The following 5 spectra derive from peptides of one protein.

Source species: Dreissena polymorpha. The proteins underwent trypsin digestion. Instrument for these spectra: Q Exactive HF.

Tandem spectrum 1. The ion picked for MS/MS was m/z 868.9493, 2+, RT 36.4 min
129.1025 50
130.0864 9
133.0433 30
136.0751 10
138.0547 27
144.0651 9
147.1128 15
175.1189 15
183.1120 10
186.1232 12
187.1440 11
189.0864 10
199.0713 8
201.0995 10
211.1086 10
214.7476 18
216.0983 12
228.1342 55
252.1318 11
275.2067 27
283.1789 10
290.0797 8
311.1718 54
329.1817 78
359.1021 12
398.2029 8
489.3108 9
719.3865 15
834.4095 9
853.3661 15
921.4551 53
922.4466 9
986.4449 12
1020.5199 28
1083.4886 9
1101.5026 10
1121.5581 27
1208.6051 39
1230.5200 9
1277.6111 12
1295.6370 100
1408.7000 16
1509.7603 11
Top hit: LNTLSSTVSDTEVDKK
Match confidence: 0.99
Close rivals: none in contention
Fragment assignments: y1 +K (147.1128), y2 +K (275.2067), y4 +VD (489.3108), y6 +TE (719.3865), y7 +D (834.4095), y8 +S (921.4551), y9 +V (1020.5199), y10 +T (1121.5581), y11 +S (1208.6051), y12 +S (1295.6370), y13 +L (1408.7000), y14 +T (1509.7603), b2 +LN (228.1342), b3 +T (329.1817), y1-H2O (129.1025), y1-NH3 (130.0864), y12-H2O (1277.6111), b2-NH3 (211.1086), b3-H2O (311.1718), int ST (189.0864), int NT (216.0983)

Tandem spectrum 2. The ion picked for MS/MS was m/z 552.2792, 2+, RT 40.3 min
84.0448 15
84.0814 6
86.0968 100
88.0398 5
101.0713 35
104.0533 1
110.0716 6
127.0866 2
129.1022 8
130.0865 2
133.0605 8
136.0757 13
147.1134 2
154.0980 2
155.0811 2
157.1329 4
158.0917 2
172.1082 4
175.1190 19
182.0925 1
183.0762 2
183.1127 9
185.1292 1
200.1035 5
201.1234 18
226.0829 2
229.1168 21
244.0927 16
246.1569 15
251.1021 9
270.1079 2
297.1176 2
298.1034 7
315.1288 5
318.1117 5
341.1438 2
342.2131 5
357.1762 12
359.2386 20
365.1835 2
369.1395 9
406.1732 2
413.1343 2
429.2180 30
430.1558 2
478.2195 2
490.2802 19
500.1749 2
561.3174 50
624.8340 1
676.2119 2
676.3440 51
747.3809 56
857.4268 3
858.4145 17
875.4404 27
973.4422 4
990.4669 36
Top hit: IDQADAMIAR
Match confidence: 0.99
Close rivals: none in contention
Fragment assignments: y1 +R (175.1190), y2 +A (246.1569), y3 +I (359.2386), y4 +M (490.2802), y5 +A (561.3174), y6 +D (676.3440), y7 +A (747.3809), y8 +Q (875.4404), y9 +D (990.4669), b2 +ID (229.1168), b3 +Q (357.1762), y1-NH3 (158.0917), y3-NH3 (342.2131), y8-H2O (857.4268), y8-H2O++ (429.2180), y9-NH3 (973.4422), a2 (201.1234), int IA-CO (157.1329), int QA-CO (172.1082), int IA (185.1292), int QA (200.1035), int DQ (244.0927), int DQA (315.1288), int DAM (318.1117), int DQAD (430.1558), imm Q-NH3 (84.0448), imm L/I (86.0968), imm D (88.0398), imm Q (101.0713), imm M (104.0533)

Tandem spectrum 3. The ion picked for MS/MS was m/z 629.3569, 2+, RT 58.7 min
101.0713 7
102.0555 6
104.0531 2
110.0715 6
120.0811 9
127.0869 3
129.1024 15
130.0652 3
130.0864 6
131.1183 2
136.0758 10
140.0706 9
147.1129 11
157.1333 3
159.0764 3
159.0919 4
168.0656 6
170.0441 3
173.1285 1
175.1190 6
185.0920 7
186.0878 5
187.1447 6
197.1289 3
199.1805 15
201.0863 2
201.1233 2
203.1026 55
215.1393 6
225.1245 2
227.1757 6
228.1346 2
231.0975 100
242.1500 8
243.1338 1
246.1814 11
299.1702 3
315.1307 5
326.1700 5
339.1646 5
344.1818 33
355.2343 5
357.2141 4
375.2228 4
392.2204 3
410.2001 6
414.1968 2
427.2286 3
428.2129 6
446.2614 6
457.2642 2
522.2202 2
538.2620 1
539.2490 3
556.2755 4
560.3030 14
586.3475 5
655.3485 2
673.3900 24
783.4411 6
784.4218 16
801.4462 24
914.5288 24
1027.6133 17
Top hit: TELLQLNAEVK
Match confidence: 0.99
Close rivals: none in contention
Fragment assignments: y1 +K (147.1129), y2 +V (246.1814), y3 +E (375.2228), y4 +A (446.2614), y5 +N (560.3030), y6 +L (673.3900), y7 +Q (801.4462), y8 +L (914.5288), y9 +L (1027.6133), b2 +TE (231.0975), b3 +L (344.1818), b4 +L (457.2642), y1-H2O (129.1024), y1-NH3 (130.0864), y3-H2O (357.2141), y7-H2O (783.4411), y7-NH3 (784.4218), y7-H2O++ (392.2204), b3-H2O (326.1700), a2 (203.1026), int NA (186.0878), int LL-CO (199.1805), int AE (201.0863), int EL-CO (215.1393), int EL-H2O (225.1245), int LL (227.1757), int LN (228.1346), int LQ (242.1500), int EL (243.1338), int LNA (299.1702), int NAE (315.1307), int LLQ (355.2343), int NAEV (414.1968), int QLNA (427.2286), int LNAE (428.2129), imm Q (101.0713), imm E (102.0555)

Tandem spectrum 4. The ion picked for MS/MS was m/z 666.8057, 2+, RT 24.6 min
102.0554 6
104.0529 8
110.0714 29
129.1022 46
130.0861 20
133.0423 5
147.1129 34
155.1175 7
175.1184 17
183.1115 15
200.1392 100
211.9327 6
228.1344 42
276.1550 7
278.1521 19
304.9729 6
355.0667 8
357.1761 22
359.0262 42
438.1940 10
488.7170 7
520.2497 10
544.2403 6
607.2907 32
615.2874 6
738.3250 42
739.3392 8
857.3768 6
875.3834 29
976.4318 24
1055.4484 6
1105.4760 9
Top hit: NLETHMSNQMK
Match confidence: 0.99
Close rivals: none in contention
Fragment assignments: y1 +K (147.1129), y2 +M (278.1521), y4 +NQ (520.2497), y5 +S (607.2907), y6 +M (738.3250), y7 +H (875.3834), y7++ (438.1940), y8 +T (976.4318), y8++ (488.7170), y9 +E (1105.4760), b2 +NL (228.1344), b3 +E (357.1761), b9 (1055.4484), y1-H2O (129.1022), y1-NH3 (130.0861), y7-H2O (857.3768), y9-H2O++ (544.2403), a2 (200.1392), imm E (102.0554), imm M (104.0529), imm H (110.0714)

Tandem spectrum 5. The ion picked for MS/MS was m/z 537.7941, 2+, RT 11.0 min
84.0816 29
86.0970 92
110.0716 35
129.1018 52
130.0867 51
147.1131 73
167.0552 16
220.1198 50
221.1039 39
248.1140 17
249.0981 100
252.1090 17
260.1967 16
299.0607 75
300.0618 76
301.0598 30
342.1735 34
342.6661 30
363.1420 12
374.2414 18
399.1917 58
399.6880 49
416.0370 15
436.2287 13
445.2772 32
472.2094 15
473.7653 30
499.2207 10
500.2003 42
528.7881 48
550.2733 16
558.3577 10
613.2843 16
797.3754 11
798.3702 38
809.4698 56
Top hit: QHGGHLANIK
Match confidence: 0.99
Close rivals: none in contention
Fragment assignments: y1 +K (147.1131), y2 +I (260.1967), y3 +N (374.2414), y4 +A (445.2772), y5 +L (558.3577), y8 +GGH (809.4698), y9++ +H (473.7653), y1-H2O (129.1018), y1-NH3 (130.0867), b2-H2O (248.1140), b2-NH3 (249.0981), b4-NH3 (363.1420), b5-H2O (499.2207), b5-NH3 (500.2003), b6-NH3 (613.2843), b7-H2O++ (342.1735), b7-NH3++ (342.6661), b8-H2O (797.3754), b8-NH3 (798.3702), b8-H2O++ (399.1917), b8-NH3++ (399.6880), parent-H2O++ (528.7881), int HGG (252.1090), int HLAN (436.2287), imm K-NH3 (84.0816), imm L/I (86.0970), imm H (110.0716)

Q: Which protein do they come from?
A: C-type lectin domain-containing protein (DPMN_160542, A0A9D4ENN9).

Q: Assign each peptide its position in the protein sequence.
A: LNTLSSTVSDTEVDKK (109-124), TELLQLNAEVK (228-238), NLETHMSNQMK (265-275), IDQADAMIAR (292-301), QHGGHLANIK (364-373).

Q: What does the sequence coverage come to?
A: 13% (58 of 459 residues).